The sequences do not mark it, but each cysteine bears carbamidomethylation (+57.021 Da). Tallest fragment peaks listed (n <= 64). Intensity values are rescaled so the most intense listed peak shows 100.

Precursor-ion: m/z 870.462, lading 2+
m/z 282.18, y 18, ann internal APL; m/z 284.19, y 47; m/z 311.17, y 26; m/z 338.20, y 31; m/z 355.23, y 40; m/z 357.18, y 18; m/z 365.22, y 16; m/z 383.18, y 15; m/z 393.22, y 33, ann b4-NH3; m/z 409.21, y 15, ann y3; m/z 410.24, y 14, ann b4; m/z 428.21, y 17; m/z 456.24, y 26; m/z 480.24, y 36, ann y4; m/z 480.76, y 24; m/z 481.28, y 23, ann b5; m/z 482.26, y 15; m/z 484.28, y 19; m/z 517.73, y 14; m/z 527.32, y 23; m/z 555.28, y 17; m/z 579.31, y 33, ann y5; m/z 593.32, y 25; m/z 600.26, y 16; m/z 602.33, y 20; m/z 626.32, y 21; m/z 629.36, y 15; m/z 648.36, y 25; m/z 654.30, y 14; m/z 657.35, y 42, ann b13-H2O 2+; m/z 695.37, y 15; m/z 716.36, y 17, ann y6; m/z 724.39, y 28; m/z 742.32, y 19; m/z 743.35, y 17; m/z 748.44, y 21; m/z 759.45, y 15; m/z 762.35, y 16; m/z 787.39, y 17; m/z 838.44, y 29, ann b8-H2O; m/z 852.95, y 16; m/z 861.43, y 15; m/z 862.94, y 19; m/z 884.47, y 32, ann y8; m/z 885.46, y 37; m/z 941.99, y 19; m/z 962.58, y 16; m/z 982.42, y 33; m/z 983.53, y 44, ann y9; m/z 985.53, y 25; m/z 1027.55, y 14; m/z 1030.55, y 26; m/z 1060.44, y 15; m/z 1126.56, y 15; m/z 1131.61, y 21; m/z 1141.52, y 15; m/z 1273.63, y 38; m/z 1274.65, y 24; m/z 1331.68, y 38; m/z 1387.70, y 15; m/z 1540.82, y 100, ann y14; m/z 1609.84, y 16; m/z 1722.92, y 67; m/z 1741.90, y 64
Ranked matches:
- QAPLAEFVPAHVAFDK: almost certain
Modified residues: none
Molecular formula: C82H122N20O22
Intensity explained: 27%
Cleavages seen: 9 of 15
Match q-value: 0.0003
From protein: EF-hand domain-containing protein 1 (Efhc1, Q9D9T8)
Organism: Mus musculus
Neutral mass: 1738.909 Da

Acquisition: Taxon: Mus musculus. Conditions of this sample: material: sperm from caudal epididymis; time: 8 weeks old; multiplexed genotypes: Tmem232 knockout and wild type. The protease used was trypsin. MS used: timsTOF Pro. Note that fragments of known charge are reported as if singly charged.